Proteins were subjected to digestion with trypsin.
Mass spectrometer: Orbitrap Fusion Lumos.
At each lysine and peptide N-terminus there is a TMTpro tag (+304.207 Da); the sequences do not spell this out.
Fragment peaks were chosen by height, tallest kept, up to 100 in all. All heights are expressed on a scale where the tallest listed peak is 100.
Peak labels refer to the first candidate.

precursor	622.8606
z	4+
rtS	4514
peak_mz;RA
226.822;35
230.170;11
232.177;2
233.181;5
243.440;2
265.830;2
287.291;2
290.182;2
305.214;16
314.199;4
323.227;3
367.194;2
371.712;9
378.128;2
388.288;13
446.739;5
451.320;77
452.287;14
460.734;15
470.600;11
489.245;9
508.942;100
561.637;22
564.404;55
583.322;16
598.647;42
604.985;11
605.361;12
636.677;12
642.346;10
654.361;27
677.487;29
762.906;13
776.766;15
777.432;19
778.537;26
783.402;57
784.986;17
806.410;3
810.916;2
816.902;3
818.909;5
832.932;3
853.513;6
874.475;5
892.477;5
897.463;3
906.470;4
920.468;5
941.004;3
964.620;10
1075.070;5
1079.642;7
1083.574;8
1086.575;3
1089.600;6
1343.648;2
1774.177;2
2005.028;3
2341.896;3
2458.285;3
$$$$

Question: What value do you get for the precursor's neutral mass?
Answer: 2487.413 Da [(m/z − 1.00728) × 4].

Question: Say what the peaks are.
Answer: 451.320 is y1, 564.404 is y2, 677.487 is y3, 778.537 is y4, 964.620 is y5, 1079.642 is y6, 784.986 is y8^2, 853.513 is y9^2, 452.287 is b1, 583.322 is b2, 654.361 is b3, 783.402 is b4, 920.468 is b5, 460.734 is b5^2, 489.245 is b6^2, 470.600 is b7^3, 762.906 is b8^2, 508.942 is b8^3, 906.470 is b10^2, 642.346 is b11^3, 897.463 is b10-H2O^2, 605.361 is int(GKD), 305.214 is cleaved tag

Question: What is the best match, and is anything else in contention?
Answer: FMAEHGKDWTLLK (99%)

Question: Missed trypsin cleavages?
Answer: 1 in total, after K7.

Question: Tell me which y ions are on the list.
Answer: y1, y2, y3, y4, y5, y6, y8 and y9.

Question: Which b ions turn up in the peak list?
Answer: b1, b2, b3, b4, b5, b6, b7, b8, b10 and b11.

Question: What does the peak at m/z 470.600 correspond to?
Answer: What appears at m/z 470.600 is b7^3, namely the first 7 residues (FMAEHGK), charge 3+.